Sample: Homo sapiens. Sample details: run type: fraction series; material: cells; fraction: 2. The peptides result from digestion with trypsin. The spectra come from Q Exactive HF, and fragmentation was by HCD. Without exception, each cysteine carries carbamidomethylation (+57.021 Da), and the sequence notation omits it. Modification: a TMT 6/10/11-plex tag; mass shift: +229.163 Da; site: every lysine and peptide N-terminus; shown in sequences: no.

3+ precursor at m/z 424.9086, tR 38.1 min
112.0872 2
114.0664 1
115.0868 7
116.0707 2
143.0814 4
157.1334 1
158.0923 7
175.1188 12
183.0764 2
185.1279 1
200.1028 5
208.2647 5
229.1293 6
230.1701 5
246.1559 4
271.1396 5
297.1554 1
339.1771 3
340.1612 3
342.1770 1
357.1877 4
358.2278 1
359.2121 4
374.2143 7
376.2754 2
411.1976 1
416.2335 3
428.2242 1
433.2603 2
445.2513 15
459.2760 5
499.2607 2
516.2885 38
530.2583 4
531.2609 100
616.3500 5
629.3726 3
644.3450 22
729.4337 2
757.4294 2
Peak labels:
531.2609 → b3
516.2885 → y5
644.3450 → b4
445.2513 → y4
175.1188 → y1
374.2143 → y3
115.0868 → AA-CO internal
158.0923 → y1-NH3
229.1293 → y2-NH3
230.1701 → whole tag
616.3500 → a4
271.1396 → AAQ internal
200.1028 → AQ internal
357.1877 → y3-NH3
359.2121 → b1
143.0814 → AA internal
246.1559 → y2
629.3726 → y6
416.2335 → b2
757.4294 → b5
499.2607 → y5-NH3
112.0872 → imm R-NH3
729.4337 → a5
157.1334 → IA-CO internal
342.1770 → AAQA internal
185.1279 → IA internal
428.2242 → y4-NH3
Ranking:
#1 EGDLIAAQAR, probability 0.99
Modifications: only the fixed ones
Mass error: +0.2 ppm
Explained intensity: 88%
Bond coverage: 9 of 9
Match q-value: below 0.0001
Source protein: Prelamin-A/C (LMNA, P02545)
Observed mass: 1271.704 Da
Stretches of unproven order: none